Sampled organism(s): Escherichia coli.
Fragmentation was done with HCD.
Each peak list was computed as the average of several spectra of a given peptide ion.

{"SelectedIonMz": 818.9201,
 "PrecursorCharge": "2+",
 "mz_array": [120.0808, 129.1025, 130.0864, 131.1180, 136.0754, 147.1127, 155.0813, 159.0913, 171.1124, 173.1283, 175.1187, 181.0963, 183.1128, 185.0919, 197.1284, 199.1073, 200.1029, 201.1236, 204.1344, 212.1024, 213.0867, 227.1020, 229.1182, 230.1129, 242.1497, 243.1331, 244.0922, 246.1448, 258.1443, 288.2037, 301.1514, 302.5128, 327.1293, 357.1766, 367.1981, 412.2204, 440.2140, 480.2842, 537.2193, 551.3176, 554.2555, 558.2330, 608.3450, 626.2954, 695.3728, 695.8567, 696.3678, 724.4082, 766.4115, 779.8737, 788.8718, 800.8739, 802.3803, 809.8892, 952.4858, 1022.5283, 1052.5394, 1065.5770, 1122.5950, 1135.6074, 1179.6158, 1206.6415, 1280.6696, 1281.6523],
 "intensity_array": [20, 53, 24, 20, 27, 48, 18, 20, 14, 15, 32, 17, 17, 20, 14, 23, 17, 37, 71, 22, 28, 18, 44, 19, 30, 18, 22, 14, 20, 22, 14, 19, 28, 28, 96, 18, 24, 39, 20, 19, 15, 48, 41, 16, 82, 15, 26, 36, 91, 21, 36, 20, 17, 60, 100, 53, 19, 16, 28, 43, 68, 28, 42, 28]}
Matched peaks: y1 (147.1127), y2 (204.1344), y3 (367.1981), y4 (480.2842), y5 (551.3176), y6 (608.3450), y7 (695.3728), y8 (766.4115), y9 (952.4858), y10 (1065.5770), y11 (1122.5950), y12 (1179.6158), y13 (1280.6696), b2 (229.1182), b3 (357.1766), y1-18 (129.1025), y1-17 (130.0864), y14-18(2+) (695.8567), b4-18 (440.2140), b6-18 (554.2555), a2 (201.1236), internal-GL (171.1124), internal-QT-18 (212.1024), internal-QT (230.1129), internal-GAL (242.1497), internal-DQ (244.0922), immonium Y (136.0754), immonium W (159.0913), y7 M+1 (696.3678), y13 M+1 (1281.6523)
Best match: LDQTGGLWASGALYGK
P(correct): 0.99
Other contenders: n/a
Chemical formula: C74H113N19O23; Bond coverage: 14 of 15; Source protein: NAD(P)H dehydrogenase (quinone) (wrbA, P0A8G6); Position in protein: 91-106; Protein's organism: Escherichia coli; Residues the ladder does not order: L1-D2